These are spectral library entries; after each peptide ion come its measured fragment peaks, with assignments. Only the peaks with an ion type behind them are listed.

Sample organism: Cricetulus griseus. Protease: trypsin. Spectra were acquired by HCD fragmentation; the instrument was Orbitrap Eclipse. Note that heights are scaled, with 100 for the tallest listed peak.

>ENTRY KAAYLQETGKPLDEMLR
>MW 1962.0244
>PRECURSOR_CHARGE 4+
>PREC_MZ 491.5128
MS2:
175.119 = 23% [y1]
287.172 = 10% [internal TGK]
419.241 = 15% [y3]
434.238 = 39% [b4]
437.227 = 16% [y7 2+]
547.322 = 21% [b5]
580.301 = 33% [y10 2+]
635.823 = 13% [y11-H2O 2+]
644.836 = 10% [y11 2+]
663.314 = 13% [y5]
700.346 = 13% [y12-NH3 2+]
700.850 = 13% [y12-NH3 2+ isotope]
873.447 = 100% [y7]
Confidence: 99%